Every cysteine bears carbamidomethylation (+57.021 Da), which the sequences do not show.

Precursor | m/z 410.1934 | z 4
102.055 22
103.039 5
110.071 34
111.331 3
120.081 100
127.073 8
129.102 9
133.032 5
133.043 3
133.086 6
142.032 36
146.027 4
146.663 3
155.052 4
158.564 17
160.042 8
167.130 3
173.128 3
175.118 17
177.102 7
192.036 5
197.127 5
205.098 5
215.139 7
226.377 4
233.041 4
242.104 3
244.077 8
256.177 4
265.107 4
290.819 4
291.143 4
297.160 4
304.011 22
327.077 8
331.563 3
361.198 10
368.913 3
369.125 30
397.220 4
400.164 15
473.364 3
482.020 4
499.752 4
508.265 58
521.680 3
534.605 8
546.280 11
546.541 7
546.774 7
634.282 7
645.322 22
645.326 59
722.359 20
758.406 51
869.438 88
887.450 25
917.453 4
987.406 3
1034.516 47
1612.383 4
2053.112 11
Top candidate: EKCEGFELHFWR (confident)
Organism: Homo sapiens
Neutral mass: 1636.744 Da
Residues whose order the peaks leave open: E1-E4
Peaks accounted for: 102.055: a1+ | 110.071: imm H | 120.081: imm F | 133.043: imm C(cam) | 175.118: y1+ | 177.102: int GF-CO | 205.098: int GF | 265.107: b4-H2O++ | 361.198: y2+ | 400.164: b3-H2O+ | 508.265: y3+ | 546.280: y8++ | 645.326: y4+ | 758.406: y5+ | 869.438: y6-H2O+ | 887.450: y6+ | 1034.516: y7+

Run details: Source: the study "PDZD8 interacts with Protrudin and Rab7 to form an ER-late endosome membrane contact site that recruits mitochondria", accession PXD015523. The sample originates from Homo sapiens. Conditions of this sample: strain: HCT116; material: cells; treatment: DSP crosslinking; extract: immunoprecipitation, on-bead tryptic digest. enzyme=trypsin. Mass spectrometer: Q Exactive Plus. Fragment m/z values are singly charged equivalents where a charge could be assigned, and as recorded otherwise.